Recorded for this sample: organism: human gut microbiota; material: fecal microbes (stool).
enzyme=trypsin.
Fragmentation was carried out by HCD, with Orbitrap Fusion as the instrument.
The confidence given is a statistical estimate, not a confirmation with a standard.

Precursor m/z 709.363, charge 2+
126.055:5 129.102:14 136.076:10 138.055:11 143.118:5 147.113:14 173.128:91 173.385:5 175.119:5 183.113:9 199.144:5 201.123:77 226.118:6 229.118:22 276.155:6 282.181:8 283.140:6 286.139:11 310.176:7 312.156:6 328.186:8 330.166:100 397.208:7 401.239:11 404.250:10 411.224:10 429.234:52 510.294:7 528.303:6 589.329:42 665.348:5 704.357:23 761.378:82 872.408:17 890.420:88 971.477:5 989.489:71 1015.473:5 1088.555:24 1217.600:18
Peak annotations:
147.113,y1
404.250,y4
589.329,y7
704.357,y8
761.378,y9
890.420,y10
989.489,y11
1088.555,y12
1217.600,y13
201.123,b2
330.166,b3
429.234,b4
528.303,b5
129.102,y1-H2O
872.408,y10-H2O
971.477,y11-H2O
183.113,b2-H2O
312.156,b3-H2O
411.224,b4-H2O
510.294,b5-H2O
173.128,a2
401.239,a4
199.144,internal VV
229.118,internal EV
286.139,internal VEG
310.176,internal EVV-H2O
328.186,internal EVV
Match: SIEVVEGDGGAGSIK, probability 0.99
Molecular formula: C59H100N16O24
Theoretical neutral mass: 1416.7096 Da
Explained intensity: 91%
Cleavages seen: 9 of 14
Precursor neutral mass: 1416.711 Da
Residues the ladder does not order: S1-I2, G9-A11, G12-I14